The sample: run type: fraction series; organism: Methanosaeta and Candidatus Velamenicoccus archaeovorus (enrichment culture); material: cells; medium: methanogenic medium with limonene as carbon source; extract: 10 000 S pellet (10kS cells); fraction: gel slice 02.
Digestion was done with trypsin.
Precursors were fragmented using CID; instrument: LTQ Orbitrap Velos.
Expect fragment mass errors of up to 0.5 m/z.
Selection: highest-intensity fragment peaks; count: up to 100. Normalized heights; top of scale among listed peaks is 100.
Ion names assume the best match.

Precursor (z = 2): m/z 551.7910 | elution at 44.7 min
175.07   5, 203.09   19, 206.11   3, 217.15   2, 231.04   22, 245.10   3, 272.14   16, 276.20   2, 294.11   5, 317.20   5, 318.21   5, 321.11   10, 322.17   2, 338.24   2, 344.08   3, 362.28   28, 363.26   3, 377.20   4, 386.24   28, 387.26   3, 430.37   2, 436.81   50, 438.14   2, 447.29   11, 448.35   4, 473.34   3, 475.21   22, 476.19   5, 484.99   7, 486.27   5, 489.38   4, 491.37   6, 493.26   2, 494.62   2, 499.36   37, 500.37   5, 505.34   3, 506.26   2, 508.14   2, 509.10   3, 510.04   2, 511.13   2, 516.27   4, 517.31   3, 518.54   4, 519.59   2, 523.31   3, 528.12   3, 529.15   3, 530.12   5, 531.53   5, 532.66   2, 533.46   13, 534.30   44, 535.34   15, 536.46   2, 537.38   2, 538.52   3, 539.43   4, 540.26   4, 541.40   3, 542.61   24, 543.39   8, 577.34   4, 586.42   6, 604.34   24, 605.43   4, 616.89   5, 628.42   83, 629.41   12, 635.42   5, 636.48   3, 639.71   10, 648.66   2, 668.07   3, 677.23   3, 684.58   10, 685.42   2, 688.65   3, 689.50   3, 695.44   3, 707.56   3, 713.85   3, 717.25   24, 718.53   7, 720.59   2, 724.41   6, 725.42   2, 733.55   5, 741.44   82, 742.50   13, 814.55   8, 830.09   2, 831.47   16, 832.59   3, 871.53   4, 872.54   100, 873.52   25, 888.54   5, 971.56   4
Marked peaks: y1 (175.07), y2 (272.14), y3 (386.24), y4 (499.36), y5 (628.42), y6 (741.44), y7 (872.54), y7^2+ (436.81), y8 (971.56), b2 (231.04), b3 (362.28), b4 (475.21), b5 (604.34), b6 (717.25), b7 (831.47), y6-17 (724.41), a2 (203.09), a4 (447.29), b3 isotope (363.26), y3 isotope (387.26), b4 isotope (476.19), y4 isotope (500.37), b5 isotope (605.43), y5 isotope (629.41), y6-17 isotope (725.42), y6 isotope (742.50), b7 isotope (832.59), y7 isotope (873.52)
Proposed peptides:
- MVMIEINPR - 99%
Modifications: none; Precursor error: -0.0 ppm; Bond coverage: 8 of 8; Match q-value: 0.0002; Observed mass: 1101.567 Da; Order not fixed by the main ion series: none